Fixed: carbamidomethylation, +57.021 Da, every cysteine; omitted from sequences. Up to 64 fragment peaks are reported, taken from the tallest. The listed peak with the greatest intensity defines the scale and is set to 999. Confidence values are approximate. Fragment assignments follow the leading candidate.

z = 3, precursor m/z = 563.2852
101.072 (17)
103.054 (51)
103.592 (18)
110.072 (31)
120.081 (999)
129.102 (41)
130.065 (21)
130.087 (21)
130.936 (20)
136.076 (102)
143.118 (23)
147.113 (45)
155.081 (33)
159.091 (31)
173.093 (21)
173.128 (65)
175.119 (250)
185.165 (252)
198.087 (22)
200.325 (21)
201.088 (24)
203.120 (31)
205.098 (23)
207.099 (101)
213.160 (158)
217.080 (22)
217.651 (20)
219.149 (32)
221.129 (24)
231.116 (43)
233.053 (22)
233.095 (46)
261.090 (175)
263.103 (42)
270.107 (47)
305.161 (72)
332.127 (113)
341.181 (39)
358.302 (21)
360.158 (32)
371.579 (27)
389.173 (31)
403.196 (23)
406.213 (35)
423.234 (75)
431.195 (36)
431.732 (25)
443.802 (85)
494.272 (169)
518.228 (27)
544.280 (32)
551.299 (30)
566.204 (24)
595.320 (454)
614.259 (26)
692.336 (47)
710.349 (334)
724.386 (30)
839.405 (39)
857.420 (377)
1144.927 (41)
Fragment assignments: {"120.081": "imm F", "595.320": "y5", "857.420": "y7", "710.349": "y6", "185.165": "a2", "175.119": "y1", "261.090": "internal-ME", "494.272": "y4", "213.160": "b2", "332.127": "internal-MEA", "423.234": "y3", "305.161": "y2-NH3", "692.336": "y6-H2O", "233.095": "internal-ME-CO", "231.116": "internal-VM", "263.103": "internal-FD", "839.405": "y7-H2O", "431.195": "internal-VMEA", "155.081": "internal-TA-H2O", "360.158": "internal-VME", "544.280": "b5", "203.120": "internal-VM-CO", "201.088": "internal-EA", "217.080": "internal-DT", "173.093": "internal-TA"}
Hits:
- IVMEASTVFDTATFR	99%
Mods: none; Chemical formula: C75H118N18O24S; Precursor mass error: +3.0 ppm; Explained intensity: 75%; Bond coverage: 8 of 14; From protein: 1-acyl-sn-glycerol-3-phosphate acyltransferase (FUT82_00990, A0A0B7GYV1); Observed mass: 1686.834 Da; Stretches of unproven order: I1-V2, M3-A5, S6-V8, T13-F14

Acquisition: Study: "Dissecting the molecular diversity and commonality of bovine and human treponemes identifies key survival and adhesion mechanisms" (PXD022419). Recorded for this sample: material: cell pellet. The proteins underwent trypsin digestion. Acquisition instrument: Q Exactive.